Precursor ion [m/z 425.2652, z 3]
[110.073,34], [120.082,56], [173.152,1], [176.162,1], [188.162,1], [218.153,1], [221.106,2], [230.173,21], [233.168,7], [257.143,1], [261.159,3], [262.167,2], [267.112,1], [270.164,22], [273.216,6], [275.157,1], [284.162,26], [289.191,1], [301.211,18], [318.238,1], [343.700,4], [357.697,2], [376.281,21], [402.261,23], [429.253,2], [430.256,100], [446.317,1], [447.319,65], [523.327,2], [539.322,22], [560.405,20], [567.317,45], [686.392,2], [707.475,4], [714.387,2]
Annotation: {"y(1)+ +K[+229.1629]": 376.281, "y(2)+ +A": 447.319, "y(3)+ +I": 560.405, "y(4)+ +F": 707.475, "b(1)+ +[+229.1629]-A": 301.211, "b(2)+ +E": 430.256, "b(3)+ +H": 567.317, "b(3)++": 284.162, "b(4)+ +F": 714.387, "b(4)++": 357.697, "b(3)-H2O++": 275.157, "a(1)+": 273.216, "a(2)+": 402.261, "a(3)+": 539.322, "a(4)+": 686.392, "int. EH": 267.112, "H immonium": 110.073, "F immonium": 120.082, "tag ion": 230.173}
Proposed peptide: [+229.1629]-AEHFIAK[+229.1629], secure
PTMs: a TMT 6/10/11-plex tag on the N-terminus and a TMT 6/10/11-plex tag on K7
Formula: C54[13C]8H98N12[15N]2O14
Calculated mass: 1272.7596 Da
Precursor mass error: +11.1 ppm
Explained intensity: 90%
Cleavages seen: 6 of 6
Protein: Metal dependent phosphohydrolase (Dhaf_1260, B8G1A2)
Taxon: Desulfitobacterium hafniense
Order taken from the database: none

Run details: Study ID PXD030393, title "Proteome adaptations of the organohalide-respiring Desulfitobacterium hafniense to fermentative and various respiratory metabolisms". Derived from Desulfitobacterium hafniense DCB-2. Sample conditions: strain: DCB-2; material: cells; extract: OFF-Gel peptide fraction; fraction: 09. Enzymatic digestion was performed using trypsin. Instrument: Orbitrap Fusion Lumos, HCD.